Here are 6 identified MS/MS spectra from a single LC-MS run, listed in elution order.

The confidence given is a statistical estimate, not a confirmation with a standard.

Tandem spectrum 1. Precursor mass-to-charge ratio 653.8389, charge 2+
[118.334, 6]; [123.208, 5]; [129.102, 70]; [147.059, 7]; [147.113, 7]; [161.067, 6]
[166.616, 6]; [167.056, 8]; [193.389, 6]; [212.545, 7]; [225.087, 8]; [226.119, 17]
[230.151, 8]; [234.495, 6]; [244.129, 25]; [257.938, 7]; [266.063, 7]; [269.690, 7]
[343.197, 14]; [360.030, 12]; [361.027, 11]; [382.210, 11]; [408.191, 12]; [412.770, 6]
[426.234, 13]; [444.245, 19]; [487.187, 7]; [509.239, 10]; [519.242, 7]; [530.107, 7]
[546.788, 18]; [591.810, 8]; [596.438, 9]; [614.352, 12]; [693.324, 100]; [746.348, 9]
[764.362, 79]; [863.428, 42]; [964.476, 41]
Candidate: VDKTVAPSTC[+71.0371]SK
Estimated probability: 0.90
Annotated peaks: y1-H2O 129.10, y1 147.11, internal KT 230.15, internal DK 244.13, b3 343.20, y3 408.19, b4-H2O 426.23, b4 444.25, y4 509.24, y10++ 546.79, b6 614.35, y6 693.32, y7-H2O 746.35, y7 764.36, y8 863.43, y9 964.48

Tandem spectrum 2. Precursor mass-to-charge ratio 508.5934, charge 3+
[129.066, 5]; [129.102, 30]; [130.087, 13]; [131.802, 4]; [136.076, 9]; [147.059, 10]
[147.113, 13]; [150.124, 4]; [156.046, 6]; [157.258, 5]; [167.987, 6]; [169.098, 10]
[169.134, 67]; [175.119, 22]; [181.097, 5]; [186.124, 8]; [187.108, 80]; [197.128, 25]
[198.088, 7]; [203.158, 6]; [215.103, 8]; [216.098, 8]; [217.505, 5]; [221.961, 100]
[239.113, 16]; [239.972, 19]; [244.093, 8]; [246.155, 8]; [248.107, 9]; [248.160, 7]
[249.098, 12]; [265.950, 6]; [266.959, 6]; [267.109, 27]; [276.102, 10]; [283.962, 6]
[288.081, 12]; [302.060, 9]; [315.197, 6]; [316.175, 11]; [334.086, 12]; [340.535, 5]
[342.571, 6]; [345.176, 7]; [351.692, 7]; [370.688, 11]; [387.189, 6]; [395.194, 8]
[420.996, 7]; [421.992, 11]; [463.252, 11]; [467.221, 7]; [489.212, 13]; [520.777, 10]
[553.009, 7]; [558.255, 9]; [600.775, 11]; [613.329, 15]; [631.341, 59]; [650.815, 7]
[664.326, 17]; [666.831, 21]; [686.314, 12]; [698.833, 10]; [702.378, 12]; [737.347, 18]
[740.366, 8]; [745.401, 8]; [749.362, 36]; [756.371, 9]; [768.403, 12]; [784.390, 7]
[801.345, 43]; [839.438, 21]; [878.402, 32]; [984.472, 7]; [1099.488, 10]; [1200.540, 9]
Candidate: PVTC[+71.0371]NVAHPATNTK
Estimated probability: 0.90
Annotated peaks: y1-H2O 129.10, y1-NH3 130.09, y1 147.11, a2 169.13, b2 197.13, y2 248.16, y6++ 316.18, y3-NH3 345.18, y4 463.25, internal VTC[+71.0371]N 489.21, y6-H2O 613.33, y6 631.34, y12++ 664.33, b7 756.37, y7 768.40, y8 839.44

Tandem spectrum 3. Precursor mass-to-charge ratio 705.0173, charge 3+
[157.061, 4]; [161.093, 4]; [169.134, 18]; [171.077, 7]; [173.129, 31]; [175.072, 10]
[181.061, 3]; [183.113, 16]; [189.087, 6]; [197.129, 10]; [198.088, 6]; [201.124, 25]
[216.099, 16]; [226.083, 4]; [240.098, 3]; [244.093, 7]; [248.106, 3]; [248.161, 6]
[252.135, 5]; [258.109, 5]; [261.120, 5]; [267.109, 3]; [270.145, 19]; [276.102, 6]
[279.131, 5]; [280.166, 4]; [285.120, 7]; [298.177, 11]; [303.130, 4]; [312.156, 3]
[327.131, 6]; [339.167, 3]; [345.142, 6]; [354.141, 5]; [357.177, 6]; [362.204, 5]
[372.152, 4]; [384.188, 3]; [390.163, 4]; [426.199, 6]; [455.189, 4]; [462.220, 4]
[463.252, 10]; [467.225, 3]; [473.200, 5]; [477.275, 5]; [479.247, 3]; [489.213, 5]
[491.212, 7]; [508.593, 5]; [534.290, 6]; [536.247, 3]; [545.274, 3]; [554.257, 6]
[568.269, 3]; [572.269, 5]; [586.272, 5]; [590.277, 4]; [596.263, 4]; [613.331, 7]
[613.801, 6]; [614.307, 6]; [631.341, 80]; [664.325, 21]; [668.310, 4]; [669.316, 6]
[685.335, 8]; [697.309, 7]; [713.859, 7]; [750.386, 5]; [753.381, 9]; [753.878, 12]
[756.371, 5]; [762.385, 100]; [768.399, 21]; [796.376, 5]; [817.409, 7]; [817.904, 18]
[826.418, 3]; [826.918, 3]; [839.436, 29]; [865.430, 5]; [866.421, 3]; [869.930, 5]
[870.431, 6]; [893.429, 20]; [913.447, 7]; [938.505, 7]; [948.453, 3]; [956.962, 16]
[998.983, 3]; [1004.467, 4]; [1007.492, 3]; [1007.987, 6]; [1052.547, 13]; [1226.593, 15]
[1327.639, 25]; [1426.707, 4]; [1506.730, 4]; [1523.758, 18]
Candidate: VTSSSQPVTC[+71.0371]NVAHPATNTK
Estimated probability: 0.90
Annotated peaks: internal SS-H2O 157.06, internal TS-CO 161.09, internal PV-CO 169.13, internal TS-H2O 171.08, a2 173.13, internal SS 175.07, b2-H2O 183.11, internal TS 189.09, internal PV 197.13, internal SQ-H2O 198.09, b2 201.12, internal SQ 216.10, internal TC[+71.0371]-CO 248.11, y2 248.16, b3-H2O 270.15, internal TC[+71.0371] 276.10, internal PVT-H2O 280.17, internal SSQ-H2O 285.12, internal PVT 298.18, internal SSQ 303.13, b4-H2O 357.18, y3 362.20, internal PATN 384.19, internal SSSQ 390.16, b5 462.22, y4 463.25, internal VTC[+71.0371]N 489.21, y5 534.29, b6-H2O 572.27, b6 590.28, y6-H2O 613.33, y11++ 613.80, y11++ M+1 614.31, y6 631.34, y12++ 664.33, b7-H2O 669.32, internal PVTC[+71.0371]NV 685.34, y13++ 713.86, y7-H2O 750.39, y14-H2O++ 753.38, y14-NH3++ 753.88, y14++ 762.39, y7 768.40, y15-H2O++ 817.41, y15-NH3++ 817.90, y15++ 826.42, y15++ M+1 826.92, y8 839.44, y16++ 869.93, y16++ M+1 870.43, y17++ 913.45, y9 938.51, y18-NH3++ 948.45, y18++ 956.96, y19++ 1007.49, y19++ M+1 1007.99, y10 1052.55, y11 1226.59, y12 1327.64, y13 1426.71, y14-NH3 1506.73, y14 1523.76

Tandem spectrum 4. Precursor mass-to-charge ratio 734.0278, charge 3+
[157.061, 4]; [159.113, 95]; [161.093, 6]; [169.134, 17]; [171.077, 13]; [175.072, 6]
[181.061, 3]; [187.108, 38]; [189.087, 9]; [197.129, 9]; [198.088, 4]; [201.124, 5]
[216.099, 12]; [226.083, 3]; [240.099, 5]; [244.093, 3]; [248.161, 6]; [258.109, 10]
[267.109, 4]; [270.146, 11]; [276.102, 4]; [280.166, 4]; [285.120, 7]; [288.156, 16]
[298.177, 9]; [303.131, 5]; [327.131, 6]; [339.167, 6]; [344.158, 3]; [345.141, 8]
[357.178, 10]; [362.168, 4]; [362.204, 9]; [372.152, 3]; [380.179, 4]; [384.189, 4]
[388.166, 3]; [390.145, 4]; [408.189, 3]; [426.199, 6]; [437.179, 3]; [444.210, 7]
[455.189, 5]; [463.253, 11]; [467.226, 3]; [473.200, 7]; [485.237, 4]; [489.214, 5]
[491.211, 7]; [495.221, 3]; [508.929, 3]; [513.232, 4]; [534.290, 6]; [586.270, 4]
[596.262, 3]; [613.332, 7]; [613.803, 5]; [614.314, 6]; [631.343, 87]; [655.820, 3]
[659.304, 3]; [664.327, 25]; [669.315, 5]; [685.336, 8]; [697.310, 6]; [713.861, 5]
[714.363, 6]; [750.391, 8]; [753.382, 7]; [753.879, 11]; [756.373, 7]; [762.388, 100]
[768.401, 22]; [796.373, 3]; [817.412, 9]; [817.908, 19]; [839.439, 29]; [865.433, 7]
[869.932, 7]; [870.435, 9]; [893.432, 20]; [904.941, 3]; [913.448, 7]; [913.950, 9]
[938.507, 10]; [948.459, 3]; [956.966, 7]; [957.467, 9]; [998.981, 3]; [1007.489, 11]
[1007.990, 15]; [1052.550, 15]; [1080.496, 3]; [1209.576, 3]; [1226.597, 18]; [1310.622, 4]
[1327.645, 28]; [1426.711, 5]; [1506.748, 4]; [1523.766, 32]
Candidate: SVTSSSQPVTC[+71.0371]NVAHPATNTK
Estimated probability: 0.90
Annotated peaks: internal SS-H2O 157.06, a2 159.11, internal TS-CO 161.09, internal PV-CO 169.13, internal TS-H2O 171.08, internal SS 175.07, b2 187.11, internal TS 189.09, internal PV 197.13, internal SQ-H2O 198.09, internal VT 201.12, internal SQ 216.10, y2 248.16, b3-H2O 270.15, internal TC[+71.0371] 276.10, internal PVT-H2O 280.17, internal SSQ-H2O 285.12, b3 288.16, internal PVT 298.18, internal SSQ 303.13, b4-H2O 357.18, y3 362.20, internal PATN 384.19, internal C[+71.0371]NV 388.17, internal TC[+71.0371]N 390.15, b5-H2O 444.21, y4 463.25, internal PATNT 485.24, internal VTC[+71.0371]N 489.21, y5 534.29, internal PVTC[+71.0371]N 586.27, y6-H2O 613.33, y11++ 613.80, y6-NH3 614.31, y6 631.34, y12-NH3++ 655.82, b7-H2O 659.30, y12++ 664.33, internal PVTC[+71.0371]NV 685.34, y13++ 713.86, y13++ M+1 714.36, y7-H2O 750.39, y14-H2O++ 753.38, y14-NH3++ 753.88, y14++ 762.39, y7 768.40, y15-H2O++ 817.41, y15-NH3++ 817.91, y8 839.44, y16++ 869.93, y16++ M+1 870.44, y17-NH3++ 904.94, y17++ 913.45, y17++ M+1 913.95, y9 938.51, y18-NH3++ 948.46, y18++ 956.97, y18++ M+1 957.47, y19-NH3++ 998.98, y19++ 1007.49, y19++ M+1 1007.99, y10 1052.55, y11-NH3 1209.58, y11 1226.60, y12-NH3 1310.62, y12 1327.65, y13 1426.71, y14-NH3 1506.75, y14 1523.77

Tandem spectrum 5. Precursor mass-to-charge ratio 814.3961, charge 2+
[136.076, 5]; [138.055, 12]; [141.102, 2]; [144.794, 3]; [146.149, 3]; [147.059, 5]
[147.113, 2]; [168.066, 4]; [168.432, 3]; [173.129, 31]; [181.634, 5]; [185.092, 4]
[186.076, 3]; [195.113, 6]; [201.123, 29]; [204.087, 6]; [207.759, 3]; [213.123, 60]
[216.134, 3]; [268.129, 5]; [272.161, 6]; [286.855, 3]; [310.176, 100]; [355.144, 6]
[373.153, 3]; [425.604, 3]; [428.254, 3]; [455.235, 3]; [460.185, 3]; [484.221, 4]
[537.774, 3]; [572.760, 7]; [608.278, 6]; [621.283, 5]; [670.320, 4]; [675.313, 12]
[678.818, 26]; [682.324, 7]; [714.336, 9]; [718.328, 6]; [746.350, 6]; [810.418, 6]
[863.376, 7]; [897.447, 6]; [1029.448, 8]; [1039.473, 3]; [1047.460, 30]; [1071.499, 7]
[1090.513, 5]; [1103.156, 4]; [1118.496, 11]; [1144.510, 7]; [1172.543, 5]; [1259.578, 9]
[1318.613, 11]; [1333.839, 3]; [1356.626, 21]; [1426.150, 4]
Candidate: TVAPSTC[+71.0371]SKPTC[+71.0371]PPP
Estimated probability: 0.90
Annotated peaks: a2 173.13, internal PS 185.09, y2-H2O 195.11, b2 201.12, y2 213.12, internal SK 216.13, b3 272.16, y3 310.18, internal PTC[+71.0371]-H2O 355.14, internal PTC[+71.0371] 373.15, internal PSTC[+71.0371] 460.19, y4 484.22, y11-H2O++ 621.28, internal PSTC[+71.0371]SK 675.31, y12++ 678.82, y6 682.32, y13++ 714.34, y7 810.42, y8 897.45, y9 1071.50, y10 1172.54, y11 1259.58, b12 1318.61, y12 1356.63

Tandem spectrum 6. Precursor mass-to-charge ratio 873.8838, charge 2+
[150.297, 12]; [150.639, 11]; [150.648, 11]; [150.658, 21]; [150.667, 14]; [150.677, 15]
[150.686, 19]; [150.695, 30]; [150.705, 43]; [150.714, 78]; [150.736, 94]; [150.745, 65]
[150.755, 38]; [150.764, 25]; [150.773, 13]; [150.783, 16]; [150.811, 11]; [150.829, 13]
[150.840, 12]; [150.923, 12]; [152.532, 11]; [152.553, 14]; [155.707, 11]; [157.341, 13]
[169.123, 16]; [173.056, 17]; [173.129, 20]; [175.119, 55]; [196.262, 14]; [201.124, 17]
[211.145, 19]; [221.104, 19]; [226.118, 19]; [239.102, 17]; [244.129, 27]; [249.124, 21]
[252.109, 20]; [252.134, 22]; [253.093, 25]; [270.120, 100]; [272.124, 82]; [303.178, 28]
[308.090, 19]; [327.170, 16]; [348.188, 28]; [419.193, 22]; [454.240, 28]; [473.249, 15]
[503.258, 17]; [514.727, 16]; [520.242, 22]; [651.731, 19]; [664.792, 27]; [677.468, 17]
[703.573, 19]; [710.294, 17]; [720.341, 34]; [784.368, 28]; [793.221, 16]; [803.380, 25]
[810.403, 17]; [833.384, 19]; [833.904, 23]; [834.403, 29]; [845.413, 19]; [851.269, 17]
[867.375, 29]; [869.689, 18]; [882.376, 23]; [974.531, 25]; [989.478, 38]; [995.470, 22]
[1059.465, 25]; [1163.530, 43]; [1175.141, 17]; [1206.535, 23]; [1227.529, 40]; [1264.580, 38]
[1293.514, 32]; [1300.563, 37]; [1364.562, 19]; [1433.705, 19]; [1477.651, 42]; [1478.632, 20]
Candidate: GDVFTC[+71.0371]SVM[+15.9949]HEALHN
Estimated probability: 0.90
Annotated peaks: b2 173.06, a3 244.13, y2-H2O 252.11, y2-NH3 253.09, y2 270.12, b3 272.12, b4 419.19, y4 454.24, b5 520.24, y11++ 664.79, y6 720.34, y7-CH4SO 803.38, y7 867.38, y9-CH4SO 989.48, y10-CH4SO 1163.53, y10 1227.53, y11-CH4SO 1264.58, b11 1293.51, b12-CH4SO 1300.56, b12 1364.56, b13 1477.65

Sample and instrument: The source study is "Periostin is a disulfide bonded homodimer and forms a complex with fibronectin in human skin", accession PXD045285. Sample from Homo sapiens. The sample: material: dermal fibroblasts; fraction: gel band 4; extract: silver-stained gel band, in-gel tryptic digest. Digested with trypsin. MS2 spectra: HCD, acquired on Orbitrap Eclipse.